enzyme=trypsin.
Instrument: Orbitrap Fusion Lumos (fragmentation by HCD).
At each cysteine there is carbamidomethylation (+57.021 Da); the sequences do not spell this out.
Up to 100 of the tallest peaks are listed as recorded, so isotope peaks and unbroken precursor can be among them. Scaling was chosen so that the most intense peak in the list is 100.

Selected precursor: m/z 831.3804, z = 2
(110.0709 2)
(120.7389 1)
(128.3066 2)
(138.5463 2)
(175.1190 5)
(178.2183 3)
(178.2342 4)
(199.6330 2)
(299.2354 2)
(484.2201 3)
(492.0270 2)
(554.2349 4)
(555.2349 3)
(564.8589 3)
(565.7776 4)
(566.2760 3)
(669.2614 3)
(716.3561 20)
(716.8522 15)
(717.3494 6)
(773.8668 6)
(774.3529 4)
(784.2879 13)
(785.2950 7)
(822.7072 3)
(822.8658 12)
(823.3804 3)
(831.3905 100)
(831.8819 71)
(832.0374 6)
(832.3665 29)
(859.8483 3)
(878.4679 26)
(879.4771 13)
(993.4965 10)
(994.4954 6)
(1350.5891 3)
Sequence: DDGPFHDPCPVIHR
Reliability: 99%
Other possibilities: nothing close
Precursor error: +2.8 ppm; Cleavages seen: 7 of 13; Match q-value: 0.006
Assigned peaks: {"110.07": "immonium H", "175.12": "y1", "565.78": "y9++", "566.28": "y9++ isotope", "669.26": "b6", "716.36": "y12++", "716.85": "y12++ isotope", "717.35": "y12++ 2nd isotope", "773.87": "y13++", "784.29": "b7", "785.30": "b7 isotope", "822.87": "p-NH3++", "878.47": "y7", "879.48": "y7 isotope", "993.50": "y8", "994.50": "y8 isotope", "1350.59": "b12"}